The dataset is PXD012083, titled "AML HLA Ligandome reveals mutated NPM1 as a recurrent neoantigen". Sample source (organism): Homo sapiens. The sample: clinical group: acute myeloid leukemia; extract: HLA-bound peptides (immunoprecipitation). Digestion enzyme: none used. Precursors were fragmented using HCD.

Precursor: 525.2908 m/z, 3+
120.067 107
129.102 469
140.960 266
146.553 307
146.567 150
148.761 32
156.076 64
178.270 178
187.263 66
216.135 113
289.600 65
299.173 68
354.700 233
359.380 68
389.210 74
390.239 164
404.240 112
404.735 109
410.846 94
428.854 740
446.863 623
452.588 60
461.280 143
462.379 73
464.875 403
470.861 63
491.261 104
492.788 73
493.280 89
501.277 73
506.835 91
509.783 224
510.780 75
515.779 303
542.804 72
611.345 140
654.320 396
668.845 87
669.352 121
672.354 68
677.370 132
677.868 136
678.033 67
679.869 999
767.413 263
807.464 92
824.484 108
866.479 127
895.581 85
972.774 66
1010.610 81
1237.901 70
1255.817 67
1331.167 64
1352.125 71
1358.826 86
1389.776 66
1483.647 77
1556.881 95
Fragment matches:
* 120.067 = y_1
* 491.261 = y_4
* 654.320 = y_5
* 767.413 = y_6
* 866.479 = y_7
* 611.345 = y_10++
* 679.869 = y_11++
* 216.135 = b_2
* 354.700 = b_6++
* 807.464 = b_7
* 404.240 = b_7++
* 299.173 = int AQV
Call: SKHRAQVIYTRNT, probability 99%
Modified residues: none
Molecular formula: C67H112N24O20
Explained intensity: 29%
Cleavages seen: 7 of 12
Protein's organism: Homo sapiens